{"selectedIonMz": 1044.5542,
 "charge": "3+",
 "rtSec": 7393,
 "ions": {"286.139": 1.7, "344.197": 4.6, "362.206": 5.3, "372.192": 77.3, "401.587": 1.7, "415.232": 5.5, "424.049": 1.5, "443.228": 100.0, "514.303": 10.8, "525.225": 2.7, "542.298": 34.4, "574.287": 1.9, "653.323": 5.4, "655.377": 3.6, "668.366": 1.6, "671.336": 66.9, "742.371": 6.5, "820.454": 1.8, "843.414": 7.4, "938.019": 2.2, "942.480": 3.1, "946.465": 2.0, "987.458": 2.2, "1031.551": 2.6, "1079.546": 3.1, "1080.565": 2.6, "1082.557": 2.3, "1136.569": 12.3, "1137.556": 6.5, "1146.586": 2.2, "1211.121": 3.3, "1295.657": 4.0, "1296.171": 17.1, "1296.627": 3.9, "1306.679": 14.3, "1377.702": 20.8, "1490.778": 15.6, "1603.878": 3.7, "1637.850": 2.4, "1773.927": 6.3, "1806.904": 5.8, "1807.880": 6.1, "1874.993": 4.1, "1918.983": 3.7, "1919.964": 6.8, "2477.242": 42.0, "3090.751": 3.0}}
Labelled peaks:
  362.206 y(3)
  574.287 y(5)
  671.336 y(6)
  742.371 y(7)
  843.414 y(8)
  942.480 y(9)
  1079.546 y(10)
  1136.569 y(11)
  1306.679 y(13)
  1377.702 y(14)
  1490.778 y(15)
  1603.878 y(16)
  938.019 y(19)++
  2477.242 y(25)
  1295.657 y(26)++
  372.192 b(3)
  443.228 b(4)
  542.298 b(5)
  655.377 b(6)
  653.323 y(6)-H2O
  344.197 a(3)
  415.232 a(4)
  514.303 a(5)
  286.139 int(IGD)
Proposed peptide: [-17.0265]-QFLAVIGDEDSVTGLLLAGIGHVTAPPDSQK
Probability correct: 90%
Mods: cyclisation to pyroglutamate on the N-terminus
Molecular formula: C140H223N35O46
Theoretical neutral mass: 3130.6186 Da
Mass error: +7.1 ppm
Backbone bonds with an ion: 17 of 30
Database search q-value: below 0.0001
Protein: V-type proton ATPase subunit F (SMACR_01757, A0A8S9A406)
Precursor neutral mass: 3130.641 Da
Order not shown by the fragments: Q1-L3, G7-V12, T13-L15, G19-I20, P27-D28, S29-K31

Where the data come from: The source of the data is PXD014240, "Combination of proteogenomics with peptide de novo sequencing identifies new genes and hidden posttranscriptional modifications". The biological source of the sample is Sordaria macrospora. Experimental condition: strain: R19027 (wild type); genotype: wild type; genome: PRJNA391581; material: mycelium; time: 7 days; medium: BMM liquid medium; method: trypsin digestion, pH 8. enzyme=trypsin.